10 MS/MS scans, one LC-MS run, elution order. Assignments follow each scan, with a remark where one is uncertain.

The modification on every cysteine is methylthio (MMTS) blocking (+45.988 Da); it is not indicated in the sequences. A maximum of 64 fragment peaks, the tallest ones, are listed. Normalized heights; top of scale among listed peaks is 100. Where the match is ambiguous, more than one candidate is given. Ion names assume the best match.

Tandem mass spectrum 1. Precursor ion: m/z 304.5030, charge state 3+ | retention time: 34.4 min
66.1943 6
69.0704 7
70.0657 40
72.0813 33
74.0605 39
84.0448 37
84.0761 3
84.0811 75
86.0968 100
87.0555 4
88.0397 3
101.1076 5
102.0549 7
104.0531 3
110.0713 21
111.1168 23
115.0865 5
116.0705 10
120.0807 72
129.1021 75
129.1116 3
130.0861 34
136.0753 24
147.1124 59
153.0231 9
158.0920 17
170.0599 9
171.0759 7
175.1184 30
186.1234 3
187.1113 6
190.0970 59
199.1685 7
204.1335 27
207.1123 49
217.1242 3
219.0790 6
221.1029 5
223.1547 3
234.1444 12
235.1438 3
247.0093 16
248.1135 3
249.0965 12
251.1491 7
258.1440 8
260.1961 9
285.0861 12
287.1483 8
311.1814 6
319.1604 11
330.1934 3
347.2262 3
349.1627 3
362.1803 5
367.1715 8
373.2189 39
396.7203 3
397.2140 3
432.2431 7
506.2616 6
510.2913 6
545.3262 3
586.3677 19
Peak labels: 147.1124 = y1; 74.0605 = y1^2+; 204.1335 = y2; 319.1604 = y3; 432.2431 = y4; 545.3262 = y5; 367.1715 = b3; 129.1021 = y1-18; 130.0861 = y1-17; 186.1234 = y2-18; 396.7203 = y7-18^2+; 397.2140 = y7-17^2+; 349.1627 = b3-18; 84.0448 = imm(Q-17); 84.0811 = imm(K-17); 86.0968 = imm(L/I); 88.0397 = imm(D); 101.1076 = imm(K); 110.0713 = imm(H)
Candidate peptides: {"TQHILDGK": "high, 99%"}
Calculated mass: 910.4872 Da
From protein: Nuclear polyadenylated RNA-binding protein 4 (HRP1, Q99383)
Position in protein: 219-226

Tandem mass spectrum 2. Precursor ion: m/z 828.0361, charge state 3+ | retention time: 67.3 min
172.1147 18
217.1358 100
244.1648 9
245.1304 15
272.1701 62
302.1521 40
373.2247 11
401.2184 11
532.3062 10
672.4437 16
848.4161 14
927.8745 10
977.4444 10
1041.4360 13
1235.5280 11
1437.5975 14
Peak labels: 532.3062 = y4; 848.4161 = y7; 977.4444 = y8; 1235.5280 = y10; 1437.5975 = y12; 927.8745 = y16^2+; 1041.4360 = y18^2+; 245.1304 = b2; 302.1521 = b3; 401.2184 = b4; 217.1358 = a2; 373.2247 = a4
Candidate peptides: {"MIGVLNNSSESDEEESNDEKQK": "fairly high, 90%"}
Calculated mass: 2481.0813 Da
From protein: 26S proteasome regulatory subunit RPN13 (RPN13, O13563)
Position in protein: 125-146

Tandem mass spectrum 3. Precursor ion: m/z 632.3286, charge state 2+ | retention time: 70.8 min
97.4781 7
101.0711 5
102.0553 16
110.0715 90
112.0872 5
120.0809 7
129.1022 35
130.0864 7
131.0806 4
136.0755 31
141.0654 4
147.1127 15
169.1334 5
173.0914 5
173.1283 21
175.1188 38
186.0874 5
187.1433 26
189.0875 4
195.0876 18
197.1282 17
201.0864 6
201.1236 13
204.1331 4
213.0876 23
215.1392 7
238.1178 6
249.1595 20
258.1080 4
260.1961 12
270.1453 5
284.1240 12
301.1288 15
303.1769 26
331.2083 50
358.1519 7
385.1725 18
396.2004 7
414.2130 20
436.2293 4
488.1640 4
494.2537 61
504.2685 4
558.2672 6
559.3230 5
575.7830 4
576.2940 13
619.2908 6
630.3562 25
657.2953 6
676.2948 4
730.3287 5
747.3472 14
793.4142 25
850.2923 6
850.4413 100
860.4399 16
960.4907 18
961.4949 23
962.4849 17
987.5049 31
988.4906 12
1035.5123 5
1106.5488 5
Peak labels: 175.1188 = y1; 331.2083 = y3; 559.3230 = y5; 630.3562 = y6; 793.4142 = y7; 850.4413 = y8; 987.5049 = y9; 494.2537 = y9^2+; 575.7830 = y10^2+; 414.2130 = b3; 396.2004 = b3-18; 249.1595 = a2; 195.0876 = internal HG; 301.1288 = internal YH; 358.1519 = internal YHG; 110.0715 = imm(H); 112.0872 = imm(R-17); 136.0755 = imm(Y)
Candidate peptides: {"IYHGYALDGVR": "high, 99%"}
Calculated mass: 1262.6408 Da
From protein: Putative zinc metalloproteinase YIL108W (YIL108W, P40483)
Position in protein: 552-562

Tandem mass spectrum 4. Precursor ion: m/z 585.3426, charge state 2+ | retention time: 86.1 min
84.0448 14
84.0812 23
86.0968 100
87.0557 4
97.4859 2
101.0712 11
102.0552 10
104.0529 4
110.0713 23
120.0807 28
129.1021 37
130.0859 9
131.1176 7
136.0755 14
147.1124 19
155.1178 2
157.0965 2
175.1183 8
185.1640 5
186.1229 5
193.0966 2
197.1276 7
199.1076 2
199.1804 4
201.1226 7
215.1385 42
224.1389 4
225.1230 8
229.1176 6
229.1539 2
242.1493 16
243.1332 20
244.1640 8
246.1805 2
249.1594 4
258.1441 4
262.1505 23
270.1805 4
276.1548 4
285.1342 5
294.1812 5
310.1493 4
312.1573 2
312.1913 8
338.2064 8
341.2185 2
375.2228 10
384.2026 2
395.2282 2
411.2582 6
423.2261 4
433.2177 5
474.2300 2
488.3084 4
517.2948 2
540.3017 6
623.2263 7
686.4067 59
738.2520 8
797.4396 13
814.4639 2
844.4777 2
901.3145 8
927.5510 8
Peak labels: 147.1124 = y1; 276.1548 = y2; 375.2228 = y3; 488.3084 = y4; 686.4067 = y6; 814.4639 = y7; 927.5510 = y8; 243.1332 = b2; 129.1021 = y1-18; 130.0859 = y1-17; 258.1441 = y2-18; 797.4396 = y7-17; 225.1230 = b2-18; 338.2064 = b3-18; 102.0552 = a1; 215.1385 = a2; 199.1076 = internal PT; 201.1226 = internal VE-28; 229.1176 = internal VE; 242.1493 = internal LQ; 294.1812 = internal PTI-18; 312.1913 = internal PTI; 411.2582 = internal PTIV; 540.3017 = internal PTIVE; 84.0448 = imm(E-18); 84.0812 = imm(K-17); 86.0968 = imm(L/I); 101.0712 = imm(Q)
Candidate peptides: {"EILQPTIVEK": "high, 99%"}
Calculated mass: 1168.6703 Da
From protein: Methylenetetrahydrofolate reductase 2 (MET13, P53128)
Position in protein: 527-536

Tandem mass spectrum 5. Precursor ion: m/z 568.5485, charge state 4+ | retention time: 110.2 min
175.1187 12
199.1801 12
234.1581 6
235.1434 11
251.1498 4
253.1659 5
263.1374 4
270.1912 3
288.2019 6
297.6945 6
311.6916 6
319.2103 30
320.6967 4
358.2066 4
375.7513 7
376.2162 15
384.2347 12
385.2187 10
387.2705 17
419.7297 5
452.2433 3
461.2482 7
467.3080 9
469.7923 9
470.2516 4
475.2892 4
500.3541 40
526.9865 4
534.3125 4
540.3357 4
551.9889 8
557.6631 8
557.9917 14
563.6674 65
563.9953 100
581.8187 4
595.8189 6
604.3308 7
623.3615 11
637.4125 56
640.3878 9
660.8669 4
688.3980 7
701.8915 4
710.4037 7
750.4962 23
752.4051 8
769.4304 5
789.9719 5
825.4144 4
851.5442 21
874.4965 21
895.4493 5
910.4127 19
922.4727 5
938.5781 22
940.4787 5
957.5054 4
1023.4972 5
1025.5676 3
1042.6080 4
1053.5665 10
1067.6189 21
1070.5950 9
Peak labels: 376.2162 = y4; 475.2892 = y5; 895.4493 = y9; 825.4144 = b15^2+; 358.2066 = y4-18
Candidate peptides: {"KFHQAGINVHMLTGDFVGTAK": "low, 60%"}

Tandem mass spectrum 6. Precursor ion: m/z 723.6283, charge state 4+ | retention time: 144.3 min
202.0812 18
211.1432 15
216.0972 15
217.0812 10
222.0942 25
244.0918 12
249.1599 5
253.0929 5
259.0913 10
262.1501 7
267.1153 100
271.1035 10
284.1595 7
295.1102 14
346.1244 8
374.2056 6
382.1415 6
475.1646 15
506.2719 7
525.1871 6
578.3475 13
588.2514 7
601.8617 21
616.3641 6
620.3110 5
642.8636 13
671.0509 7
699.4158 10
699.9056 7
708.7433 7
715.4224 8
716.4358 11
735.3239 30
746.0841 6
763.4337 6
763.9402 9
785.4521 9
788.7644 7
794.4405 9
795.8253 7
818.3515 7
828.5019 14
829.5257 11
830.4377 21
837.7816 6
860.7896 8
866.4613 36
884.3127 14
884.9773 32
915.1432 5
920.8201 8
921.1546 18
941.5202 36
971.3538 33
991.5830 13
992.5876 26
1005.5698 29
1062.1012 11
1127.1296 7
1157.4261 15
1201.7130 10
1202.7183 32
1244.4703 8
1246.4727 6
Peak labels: 785.4521 = y7; 578.3475 = y10^2+; 642.8636 = y11^2+; 699.4158 = y12^2+; 763.4337 = y13^2+; 884.9773 = y15^2+; 941.5202 = y16^2+; 1005.5698 = y17^2+; 1062.1012 = y18^2+; 794.4405 = y20^3+; 866.4613 = y22^3+; 920.8201 = y23^3+; 295.1102 = b2; 382.1415 = b3; 267.1153 = a2; 346.1244 = internal SEE; 475.1646 = internal SEEE; 763.9402 = y13^2+ M+1; 921.1546 = y23^3+ M+1
Candidate peptides: {"MYSEEEIKINEQLETLRPEILSAR": "high, 99%"}
Calculated mass: 2890.4746 Da
From protein: Mitofusin FZO1 (FZO1, P38297)
Position in protein: 489-512

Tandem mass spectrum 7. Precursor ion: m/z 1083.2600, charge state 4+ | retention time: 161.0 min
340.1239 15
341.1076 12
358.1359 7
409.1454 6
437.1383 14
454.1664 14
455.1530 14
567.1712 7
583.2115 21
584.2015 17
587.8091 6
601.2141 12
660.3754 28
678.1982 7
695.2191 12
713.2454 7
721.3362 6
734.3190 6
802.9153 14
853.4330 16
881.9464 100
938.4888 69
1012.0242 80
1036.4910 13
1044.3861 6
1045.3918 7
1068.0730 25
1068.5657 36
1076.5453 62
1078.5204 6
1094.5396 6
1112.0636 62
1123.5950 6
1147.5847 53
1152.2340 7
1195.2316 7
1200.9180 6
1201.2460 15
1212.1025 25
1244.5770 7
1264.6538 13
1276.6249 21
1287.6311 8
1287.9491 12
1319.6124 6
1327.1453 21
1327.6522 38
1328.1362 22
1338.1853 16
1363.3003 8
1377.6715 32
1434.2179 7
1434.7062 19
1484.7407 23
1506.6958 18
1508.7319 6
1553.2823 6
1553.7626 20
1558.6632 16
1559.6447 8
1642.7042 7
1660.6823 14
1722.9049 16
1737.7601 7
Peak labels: 660.3754 = y5; 587.8091 = y10^2+; 802.9153 = y14^2+; 853.4330 = y15^2+; 881.9464 = y16^2+; 938.4888 = y17^2+; 1012.0242 = y18^2+; 1076.5453 = y19^2+; 1112.0636 = y20^2+; 1147.5847 = y21^2+; 1212.1025 = y22^2+; 1276.6249 = y23^2+; 1327.1453 = y24^2+; 1377.6715 = y25^2+; 1434.2179 = y26^2+; 1484.7407 = y27^2+; 1553.2823 = y28^2+; 1200.9180 = y32^3+; 358.1359 = b3; 601.2141 = b5; 340.1239 = b3-18; 341.1076 = b3-17; 454.1664 = b4-18; 455.1530 = b4-17; 583.2115 = b5-18; 584.2015 = b5-17; 713.2454 = b6-17; 1044.3861 = b9-18; 1045.3918 = b9-17; 1558.6632 = b13-18; 1559.6447 = b13-17; 1660.6823 = b14-17; 1201.2460 = y32^3+ M+1; 1327.6522 = y24^2+ M+1
Candidate peptides: {"ENNNEEFNAYHTLTTEEAAEFIGTSLTEGLTQDESLRR": "high, 99%"}
Calculated mass: 4328.9945 Da

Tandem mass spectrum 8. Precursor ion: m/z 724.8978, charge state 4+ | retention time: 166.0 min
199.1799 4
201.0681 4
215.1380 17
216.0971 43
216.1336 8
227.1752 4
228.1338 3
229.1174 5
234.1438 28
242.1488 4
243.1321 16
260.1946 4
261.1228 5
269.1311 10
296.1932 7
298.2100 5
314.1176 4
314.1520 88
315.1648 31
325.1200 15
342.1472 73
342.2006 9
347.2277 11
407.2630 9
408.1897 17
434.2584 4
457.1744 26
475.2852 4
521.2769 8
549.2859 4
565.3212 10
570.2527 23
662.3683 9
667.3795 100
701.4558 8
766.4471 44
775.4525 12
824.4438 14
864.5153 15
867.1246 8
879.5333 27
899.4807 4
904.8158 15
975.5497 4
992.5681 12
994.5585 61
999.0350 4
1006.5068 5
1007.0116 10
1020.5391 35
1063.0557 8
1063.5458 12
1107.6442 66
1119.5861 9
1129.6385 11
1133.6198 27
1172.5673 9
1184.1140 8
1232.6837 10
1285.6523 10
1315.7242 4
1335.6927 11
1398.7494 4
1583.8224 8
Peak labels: 234.1438 = y2; 347.2277 = y3; 475.2852 = y4; 701.4558 = y6; 864.5153 = y7; 992.5681 = y8; 1129.6385 = y9; 565.3212 = y9^2+; 867.1246 = y22^3+; 904.8158 = y23^3+; 298.2100 = b3; 216.1336 = y2-18; 975.5497 = y8-17; 549.2859 = b10-17^2+
Candidate peptides: {"ALLESDESLRELLLNAHQYLIQLSK": "fairly high, 90%"}
Calculated mass: 2895.5706 Da
From protein: Exportin-1 (CRM1, P30822)
Position in protein: 328-352

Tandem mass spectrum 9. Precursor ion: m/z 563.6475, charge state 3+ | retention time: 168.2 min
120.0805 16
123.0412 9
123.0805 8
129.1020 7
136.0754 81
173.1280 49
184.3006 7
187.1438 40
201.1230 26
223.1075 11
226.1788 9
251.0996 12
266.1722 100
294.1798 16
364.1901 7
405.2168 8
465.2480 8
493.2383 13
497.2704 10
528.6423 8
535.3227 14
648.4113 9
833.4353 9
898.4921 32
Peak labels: 294.1798 = y2; 535.3227 = y4; 648.4113 = y5; 898.4921 = y7; 201.1230 = b2; 129.1020 = y1-18; 405.2168 = y3-17; 173.1280 = a2; 223.1075 = internal YS-28; 251.0996 = internal YS; 120.0805 = imm(F); 136.0754 = imm(Y)
Candidate peptides: {"SLAGYSVISYLLQFK": "fairly high, 90%"}
Calculated mass: 1687.9185 Da
From protein: Phosphatidylinositol 4-kinase STT4 (STT4, P37297)
Position in protein: 1739-1753

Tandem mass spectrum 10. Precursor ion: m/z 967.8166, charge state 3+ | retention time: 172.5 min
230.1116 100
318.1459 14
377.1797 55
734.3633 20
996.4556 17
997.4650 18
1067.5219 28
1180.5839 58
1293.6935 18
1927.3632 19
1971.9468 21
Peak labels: 996.4556 = y8; 1067.5219 = y9; 1180.5839 = y10; 1293.6935 = y11; 230.1116 = b2; 377.1797 = b3; 997.4650 = y8 M+1
Candidate peptides: {"TQFISPEIENAYNTLLANFSDSWIK": "low, 60%"}

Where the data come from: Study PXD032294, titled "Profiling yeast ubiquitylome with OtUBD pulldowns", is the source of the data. In terms of species, the sample is from Saccharomyces cerevisiae. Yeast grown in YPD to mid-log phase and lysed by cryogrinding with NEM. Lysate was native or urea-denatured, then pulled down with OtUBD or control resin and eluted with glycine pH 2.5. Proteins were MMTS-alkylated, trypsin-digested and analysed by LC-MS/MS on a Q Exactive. Recorded for this sample: material: whole cell lysate, affinity pulldown eluate; medium: YPD; time: mid-exponential phase. The digesting enzyme was trypsin. MS/MS acquired on Q Exactive.